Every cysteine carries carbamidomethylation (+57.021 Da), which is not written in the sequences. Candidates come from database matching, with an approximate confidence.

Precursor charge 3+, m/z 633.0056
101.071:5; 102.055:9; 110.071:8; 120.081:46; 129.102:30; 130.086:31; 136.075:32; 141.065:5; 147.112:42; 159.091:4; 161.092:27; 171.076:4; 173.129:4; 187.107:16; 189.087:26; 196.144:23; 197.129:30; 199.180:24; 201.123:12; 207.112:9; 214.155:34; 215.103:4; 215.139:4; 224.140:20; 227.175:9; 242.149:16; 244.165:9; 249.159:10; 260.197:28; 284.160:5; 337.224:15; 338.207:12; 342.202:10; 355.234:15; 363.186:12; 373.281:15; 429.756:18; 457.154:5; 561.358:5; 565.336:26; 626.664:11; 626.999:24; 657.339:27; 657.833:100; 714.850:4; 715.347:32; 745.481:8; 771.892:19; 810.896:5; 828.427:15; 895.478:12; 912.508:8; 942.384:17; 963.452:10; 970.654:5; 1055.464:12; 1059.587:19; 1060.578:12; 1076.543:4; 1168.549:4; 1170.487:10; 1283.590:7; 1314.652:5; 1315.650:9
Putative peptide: QLLIDPEDDVRDN[Deamidated]ILK [99%]
Mods: deamidation on N13; Molecular formula: C82H137N21O30; Precursor error: +5.8 ppm; Bond coverage: 8 of 15; Precursor neutral mass: 1895.995 Da; Order taken from the database: Q1-L2, P6-D9, V10-N13
Matched peaks:
m/z 147.112: y1+
m/z 260.197: y2+
m/z 373.281: y3+
m/z 429.756: y7++
m/z 1314.652: y11+
m/z 657.833: y11++
m/z 715.347: y12++
m/z 771.892: y13++
m/z 828.427: y14++
m/z 242.149: b2+
m/z 355.234: b3+
m/z 129.102: y1-H2O+
m/z 130.086: y1-NH3+
m/z 224.140: b2-H2O+
m/z 337.224: b3-H2O+
m/z 338.207: b3-NH3+
m/z 565.336: b5-H2O+
m/z 810.896: b14-NH3++
m/z 101.071: a1+
m/z 214.155: a2+
m/z 626.999: p-H2O+++
m/z 187.107: int. DV-CO
m/z 199.180: int. LL-CO
m/z 215.103: int. DV
m/z 227.175: int. LL
m/z 342.202: int. LID
m/z 457.154: int. DPED
m/z 102.055: imm E

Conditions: The sample under study is from Homo sapiens. Sample conditions: method: Q Exactive, LC-MS/MS. The digestion used trypsin. Spectra were acquired by HCD fragmentation.